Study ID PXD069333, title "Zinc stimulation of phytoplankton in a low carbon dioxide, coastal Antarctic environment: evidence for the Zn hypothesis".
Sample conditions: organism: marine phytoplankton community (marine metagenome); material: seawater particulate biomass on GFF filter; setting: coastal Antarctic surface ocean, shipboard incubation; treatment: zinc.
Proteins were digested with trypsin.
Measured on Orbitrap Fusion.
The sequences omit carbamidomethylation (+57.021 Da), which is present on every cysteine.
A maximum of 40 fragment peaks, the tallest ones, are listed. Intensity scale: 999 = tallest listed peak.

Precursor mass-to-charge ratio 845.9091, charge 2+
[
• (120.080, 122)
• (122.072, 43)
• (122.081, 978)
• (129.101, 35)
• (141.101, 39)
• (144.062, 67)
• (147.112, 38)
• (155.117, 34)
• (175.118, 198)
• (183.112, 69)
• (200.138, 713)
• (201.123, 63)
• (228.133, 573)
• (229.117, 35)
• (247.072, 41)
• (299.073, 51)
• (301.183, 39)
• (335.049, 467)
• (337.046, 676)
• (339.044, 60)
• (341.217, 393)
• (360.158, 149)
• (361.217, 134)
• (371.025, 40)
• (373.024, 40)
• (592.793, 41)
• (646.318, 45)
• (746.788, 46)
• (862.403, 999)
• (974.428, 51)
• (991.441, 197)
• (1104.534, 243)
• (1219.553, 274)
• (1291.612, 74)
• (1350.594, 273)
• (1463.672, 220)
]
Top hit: NILMDLEPGTMDSVR - 0.99
Calculated monoisotopic mass: 1689.8066 Da
Matched intensity: 60%
Matched peaks:
- 175.118: y1
- 200.138: a2
- 201.123: internal-DL-CO
- 228.133: b2
- 229.117: internal-DL
- 247.072: internal-MD
- 341.217: b3
- 360.158: internal-LMD
- 361.217: y3
- 862.403: y8
- 991.441: y9
- 1104.534: y10
- 1219.553: y11
- 1350.594: y12
- 1463.672: y13